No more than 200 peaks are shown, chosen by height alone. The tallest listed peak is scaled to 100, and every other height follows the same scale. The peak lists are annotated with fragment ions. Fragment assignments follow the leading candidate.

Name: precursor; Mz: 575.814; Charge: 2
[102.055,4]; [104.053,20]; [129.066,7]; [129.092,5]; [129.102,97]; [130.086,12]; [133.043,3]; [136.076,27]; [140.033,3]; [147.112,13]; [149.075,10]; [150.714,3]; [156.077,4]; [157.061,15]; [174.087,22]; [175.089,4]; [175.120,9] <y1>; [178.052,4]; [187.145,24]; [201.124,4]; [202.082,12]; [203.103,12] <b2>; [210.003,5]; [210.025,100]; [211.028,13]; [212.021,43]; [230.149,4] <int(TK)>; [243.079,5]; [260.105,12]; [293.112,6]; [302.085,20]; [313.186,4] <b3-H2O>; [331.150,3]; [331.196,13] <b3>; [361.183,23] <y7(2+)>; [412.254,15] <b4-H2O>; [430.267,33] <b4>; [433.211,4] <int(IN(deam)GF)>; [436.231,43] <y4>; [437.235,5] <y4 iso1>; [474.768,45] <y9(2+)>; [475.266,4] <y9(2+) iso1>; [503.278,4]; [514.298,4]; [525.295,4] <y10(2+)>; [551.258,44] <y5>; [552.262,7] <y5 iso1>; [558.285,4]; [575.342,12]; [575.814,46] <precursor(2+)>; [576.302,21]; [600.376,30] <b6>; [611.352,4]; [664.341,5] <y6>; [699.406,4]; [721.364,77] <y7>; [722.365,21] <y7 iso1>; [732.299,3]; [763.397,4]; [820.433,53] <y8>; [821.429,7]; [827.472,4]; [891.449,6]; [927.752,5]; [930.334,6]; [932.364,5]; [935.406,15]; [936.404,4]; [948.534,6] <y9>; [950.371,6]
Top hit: TTKVGIN(deam)GFGR
Conf.: 0.99
Modified residues: deamidation on N7
Monoisotopic mass: 1149.6142 Da
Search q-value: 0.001
Precursor neutral mass: 1149.613 Da

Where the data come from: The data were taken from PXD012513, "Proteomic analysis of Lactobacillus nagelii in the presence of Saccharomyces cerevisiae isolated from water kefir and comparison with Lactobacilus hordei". Recorded for this sample: organism: Liquorilactobacillus hordei; strain: TMW 1.1822; material: whole culture cells; treatment: none (single culture); time: 10 hour; medium: water kefir medium. Digestion protease: trypsin. For these measurements the instrument was Q Exactive HF and fragmentation was done by HCD.